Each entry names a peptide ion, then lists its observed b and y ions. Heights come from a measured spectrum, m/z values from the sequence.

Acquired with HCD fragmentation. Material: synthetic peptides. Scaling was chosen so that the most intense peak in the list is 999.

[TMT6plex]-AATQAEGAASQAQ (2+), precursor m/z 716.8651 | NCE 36
(147.076 : 709) = y1
(218.114 : 738) = y2
(301.207 : 116) = b1
(346.172 : 58) = y3
(372.244 : 217) = b2
(433.204 : 43) = y4
(473.292 : 261) = b3
(601.351 : 999) = b4
(672.388 : 709) = b5
(801.430 : 680) = b6
(858.452 : 854) = b7
(929.489 : 883) = b8
(1000.526 : 507) = b9
(1087.558 : 188) = b10
(1215.617 : 116) = b11
(1286.654 : 29) = b12

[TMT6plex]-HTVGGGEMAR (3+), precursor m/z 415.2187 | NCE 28
(175.119 : 80) = y1
(184.118 : 60) = b1++
(234.642 : 210) = b2++
(246.156 : 50) = y2
(282.134 : 20) = y5++
(284.176 : 30) = b3++
(312.687 : 50) = b4++
(341.198 : 20) = b5++
(367.229 : 280) = b1
(369.708 : 20) = b6++
(377.197 : 160) = y3
(434.230 : 30) = b7++
(468.277 : 360) = b2
(506.239 : 40) = y4
(563.261 : 80) = y5
(567.345 : 40) = b3
(620.282 : 180) = y6
(624.367 : 20) = b4
(677.304 : 999) = y7
(776.372 : 40) = y8

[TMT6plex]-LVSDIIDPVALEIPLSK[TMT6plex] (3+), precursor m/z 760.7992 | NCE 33
(337.226 : 130) = y4++
(376.276 : 70) = y1
(393.768 : 20) = y5++
(442.323 : 10) = b2
(463.308 : 120) = y2
(576.392 : 50) = y3
(644.382 : 50) = b4
(673.445 : 999) = y4
(757.466 : 100) = b5
(786.529 : 100) = y5
(870.550 : 160) = b6
(915.571 : 60) = y6
(985.577 : 490) = b7
(1028.655 : 30) = y7
(1099.692 : 20) = y8
(1181.698 : 80) = b9
(1252.735 : 80) = b10
(1365.819 : 10) = b11
(1494.862 : 30) = b12
(1607.946 : 20) = b13

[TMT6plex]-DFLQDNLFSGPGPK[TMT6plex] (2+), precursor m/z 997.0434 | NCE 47
(345.197 : 999) = b1
(376.276 : 90) = y1
(473.328 : 180) = y2
(492.266 : 360) = b2
(530.350 : 60) = y3
(605.350 : 140) = b3
(627.403 : 90) = y4
(684.424 : 50) = y5
(733.408 : 60) = b4
(771.456 : 30) = y6
(848.435 : 160) = b5
(918.525 : 10) = y7
(962.478 : 70) = b6

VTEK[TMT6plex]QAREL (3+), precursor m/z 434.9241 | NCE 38
(132.102 : 40) = y1
(201.123 : 120) = b2
(417.246 : 100) = y3
(487.303 : 579) = y6++
(488.283 : 230) = y4
(551.825 : 759) = y7++
(602.348 : 999) = y8++
(616.341 : 290) = y5

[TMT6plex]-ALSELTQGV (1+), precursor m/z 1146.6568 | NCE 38
(301.207 : 609) = b1
(303.166 : 10) = y3
(414.291 : 400) = b2
(501.323 : 410) = b3
(630.366 : 999) = b4
(743.450 : 340) = b5
(844.498 : 130) = b6
(972.556 : 40) = b7
(1029.578 : 20) = b8

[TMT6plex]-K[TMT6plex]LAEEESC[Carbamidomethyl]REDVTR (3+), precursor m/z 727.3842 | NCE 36
(175.119 : 715) = y1
(276.167 : 74) = y2
(350.760 : 63) = b2++
(375.235 : 999) = y3
(386.278 : 74) = b3++
(450.800 : 179) = b4++
(490.262 : 137) = y4
(511.738 : 305) = y8++
(515.321 : 126) = b5++
(576.259 : 252) = y9++
(579.842 : 95) = b6++
(587.428 : 116) = b1
(619.305 : 63) = y5
(640.780 : 231) = y10++
(771.549 : 74) = b3
(781.424 : 74) = b9++
(797.362 : 63) = y13++
(900.592 : 158) = b4
(903.459 : 452) = b11++
(1003.517 : 294) = b13++
(1029.635 : 74) = b5

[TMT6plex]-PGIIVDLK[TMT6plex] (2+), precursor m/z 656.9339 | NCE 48
(327.223 : 20) = b1
(376.276 : 450) = y1
(384.244 : 999) = b2
(489.360 : 719) = y2
(497.328 : 799) = b3
(604.387 : 180) = y3
(610.413 : 270) = b4
(703.455 : 130) = y4
(709.481 : 80) = b5
(816.539 : 70) = y5
(824.508 : 240) = b6
(929.623 : 10) = y6
(937.592 : 10) = b7
(986.645 : 10) = y7

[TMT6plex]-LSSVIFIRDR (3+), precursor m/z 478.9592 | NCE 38
(175.119 : 999) = y1
(280.169 : 86) = y4++
(290.146 : 171) = y2
(343.254 : 114) = b1
(353.703 : 114) = y5++
(410.245 : 86) = y6++
(430.286 : 114) = b2
(459.780 : 29) = y7++
(503.296 : 57) = y8++
(517.318 : 628) = b3
(546.812 : 171) = y9++
(573.366 : 57) = b8++
(616.387 : 457) = b4
(630.879 : 228) = b9++
(706.399 : 57) = y5
(729.471 : 143) = b5
(876.539 : 29) = b6

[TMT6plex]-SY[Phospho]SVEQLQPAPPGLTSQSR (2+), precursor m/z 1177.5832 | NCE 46
(175.119 : 599) = y1
(262.151 : 230) = y2
(317.202 : 999) = b1
(390.210 : 110) = y3
(477.242 : 230) = y4
(560.232 : 350) = b2
(578.289 : 160) = y5
(647.264 : 899) = b3
(740.399 : 50) = y14++
(746.332 : 589) = b4
(748.395 : 100) = y7
(845.448 : 210) = y8
(875.375 : 799) = b5
(942.500 : 460) = y9
(1003.434 : 480) = b6
(1013.537 : 60) = y10
(1110.590 : 320) = y11
(1116.518 : 80) = b7